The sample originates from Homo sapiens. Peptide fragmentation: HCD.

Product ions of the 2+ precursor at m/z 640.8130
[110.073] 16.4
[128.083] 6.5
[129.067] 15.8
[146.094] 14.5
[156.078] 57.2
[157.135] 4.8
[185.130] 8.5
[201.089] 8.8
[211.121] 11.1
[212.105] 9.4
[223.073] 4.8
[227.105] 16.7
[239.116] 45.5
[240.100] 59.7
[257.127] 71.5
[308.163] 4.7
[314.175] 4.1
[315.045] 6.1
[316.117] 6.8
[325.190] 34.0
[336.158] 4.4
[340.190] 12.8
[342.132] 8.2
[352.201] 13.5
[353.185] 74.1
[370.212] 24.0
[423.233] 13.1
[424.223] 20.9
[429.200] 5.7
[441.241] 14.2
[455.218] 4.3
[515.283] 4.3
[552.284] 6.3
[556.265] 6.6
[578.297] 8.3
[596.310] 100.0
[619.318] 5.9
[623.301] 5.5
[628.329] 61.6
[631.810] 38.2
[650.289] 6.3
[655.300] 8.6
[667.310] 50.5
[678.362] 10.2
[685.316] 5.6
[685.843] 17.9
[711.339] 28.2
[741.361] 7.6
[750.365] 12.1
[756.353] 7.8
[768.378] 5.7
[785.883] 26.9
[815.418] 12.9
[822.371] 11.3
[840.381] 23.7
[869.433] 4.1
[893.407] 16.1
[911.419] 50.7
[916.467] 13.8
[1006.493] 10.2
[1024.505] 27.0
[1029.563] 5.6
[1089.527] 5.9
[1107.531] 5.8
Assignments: 156.078 [y(1)] | 596.310 [y(5)] | 711.339 [y(6)] | 840.381 [y(7)] | 257.127 [b(2)] | 370.212 [b(3)] | 685.316 [b(6)] | 911.419 [b(8)] | 1024.505 [b(9)] | 578.297 [y(5)-H2O] | 822.371 [y(7)-H2O] | 239.116 [b(2)-H2O] | 240.100 [b(2)-NH3] | 352.201 [b(3)-H2O] | 353.185 [b(3)-NH3] | 424.223 [b(4)-NH3] | 552.284 [b(5)-H2O] | 667.310 [b(6)-H2O] | 893.407 [b(8)-H2O] | 1006.493 [b(9)-H2O] | 631.810 [p-H2O 2+] | 157.135 [IA-CO internal] | 185.130 [IA internal] | 201.089 [AE internal] | 227.105 [PE internal] | 314.175 [IAE internal] | 316.117 [AED internal] | 340.190 [PEL internal] | 342.132 [EDP internal] | 429.200 [IAED internal] | 441.241 [PELT internal] | 455.218 [DPEL internal] | 110.073 [Imm-H]
Possible sequences:
  QQIAEDPELTH, probability 99%
Modifications: none | Elemental formula: C54H85N15O21 | Calculated monoisotopic mass: 1279.6044 Da | Mass error: +5.5 ppm | Protein: Ras-related protein Rab-23 (RAB23, Q9ULC3) | Location: 175-185 | Organism: Homo sapiens | Precursor neutral mass: 1279.611 Da | Order taken from the database: P7-E8